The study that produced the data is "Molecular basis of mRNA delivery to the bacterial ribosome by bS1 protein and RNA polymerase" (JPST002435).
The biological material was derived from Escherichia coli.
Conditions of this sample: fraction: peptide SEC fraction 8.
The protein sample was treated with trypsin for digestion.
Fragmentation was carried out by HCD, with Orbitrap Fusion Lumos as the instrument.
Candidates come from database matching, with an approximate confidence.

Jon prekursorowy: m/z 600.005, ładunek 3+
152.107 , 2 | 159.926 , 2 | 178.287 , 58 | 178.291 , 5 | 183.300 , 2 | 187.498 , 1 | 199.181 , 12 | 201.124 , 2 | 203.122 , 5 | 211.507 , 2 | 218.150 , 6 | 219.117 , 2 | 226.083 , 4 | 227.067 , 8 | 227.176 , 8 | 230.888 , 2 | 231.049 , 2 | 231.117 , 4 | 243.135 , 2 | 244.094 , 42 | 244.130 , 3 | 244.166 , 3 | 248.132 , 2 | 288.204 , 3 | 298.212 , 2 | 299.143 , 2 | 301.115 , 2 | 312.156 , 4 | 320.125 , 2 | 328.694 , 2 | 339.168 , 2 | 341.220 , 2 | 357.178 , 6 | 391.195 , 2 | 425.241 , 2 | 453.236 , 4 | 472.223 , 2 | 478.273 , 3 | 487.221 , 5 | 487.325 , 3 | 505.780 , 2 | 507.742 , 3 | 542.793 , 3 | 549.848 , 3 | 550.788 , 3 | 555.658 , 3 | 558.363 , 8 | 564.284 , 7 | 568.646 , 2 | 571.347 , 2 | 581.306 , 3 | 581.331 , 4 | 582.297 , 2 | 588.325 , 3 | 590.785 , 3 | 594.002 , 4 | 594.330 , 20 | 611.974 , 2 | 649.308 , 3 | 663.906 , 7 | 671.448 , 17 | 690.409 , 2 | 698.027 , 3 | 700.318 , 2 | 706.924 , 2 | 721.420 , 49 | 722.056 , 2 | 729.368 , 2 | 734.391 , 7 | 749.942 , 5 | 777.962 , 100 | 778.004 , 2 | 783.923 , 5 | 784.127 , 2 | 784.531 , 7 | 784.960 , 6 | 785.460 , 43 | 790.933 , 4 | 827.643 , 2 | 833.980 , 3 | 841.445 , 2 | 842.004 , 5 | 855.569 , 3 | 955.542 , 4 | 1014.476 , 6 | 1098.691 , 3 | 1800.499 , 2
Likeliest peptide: DQIDEVDKALLNLLAK, probability 99%
Modifications: none
Calculated monoisotopic mass: 1796.9884 Da
Matched intensity: 58%
Backbone bonds with an ion: 10 of 15
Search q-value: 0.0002
Organism: Escherichia coli
Measured neutral mass: 1796.993 Da
Peak labels:
ion	m/z
y14^2+	777.962
y13^2+	721.420
b2	244.094
precursor-NH3^3+	594.330
y6	671.448
int(LL-CO)	199.181
y5	558.363
int(LL)	227.176
b2-NH3	227.067
b13^2+	734.391
b10^2+	564.284
y12^2+	663.906
y7	784.531
y2	218.150
b3	357.178
b9	1014.476
b2-H2O	226.083
precursor-H2O^3+	594.002
b14^2+	790.933
y8	855.569
b9^2+	507.742
int(DK)	244.130
y10^2+	549.848
y10	1098.691
b8^2+	472.223
b3-H2O	339.168
int(LLN)	341.220
b6	700.318
int(ALL)	298.212
y2-NH3	201.124